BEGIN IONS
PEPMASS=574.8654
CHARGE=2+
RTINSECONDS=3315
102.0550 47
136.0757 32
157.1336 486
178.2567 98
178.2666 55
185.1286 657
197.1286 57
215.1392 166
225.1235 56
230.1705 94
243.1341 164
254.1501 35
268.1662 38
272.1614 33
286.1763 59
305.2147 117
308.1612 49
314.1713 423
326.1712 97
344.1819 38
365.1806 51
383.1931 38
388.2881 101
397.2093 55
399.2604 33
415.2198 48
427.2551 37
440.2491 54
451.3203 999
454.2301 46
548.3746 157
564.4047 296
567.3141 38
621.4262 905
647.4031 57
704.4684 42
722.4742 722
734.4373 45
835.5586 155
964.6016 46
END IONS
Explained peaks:
451.3203: y1
564.4047: y2
621.4262: y3
722.4742: y4
835.5586: y5
964.6016: y6
185.1286: b2
314.1713: b3
427.2551: b4
704.4684: y4-18
567.3141: b6-18
157.1336: a2
286.1763: a3
399.2604: a4
197.1286: int LT-18
215.1392: int LT
225.1235: int LE-18
243.1341: int LE
254.1501: int LTG-18
272.1614: int LTG
326.1712: int ELT-18
344.1819: int ELT
102.0550: imm. E
305.2147: tag ion
Match: ALELTGLK[TMTpro]
ID confidence: 99%
Lower-ranked matches: none found
Elemental formula: C46[13C]7H94N10[15N]2O15 | Calculated monoisotopic mass: 1147.7137 Da | Precursor error: +2.2 ppm | Cleavages seen: 6 of 7 | Precursor neutral mass: 1147.716 Da

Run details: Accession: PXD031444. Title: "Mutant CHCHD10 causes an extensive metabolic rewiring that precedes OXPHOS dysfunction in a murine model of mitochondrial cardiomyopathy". The analysed material came from Mus musculus. The sample: material: heart. Digestion of the proteins employed trypsin. Mass spectrometer Orbitrap Fusion Lumos, fragmentation HCD.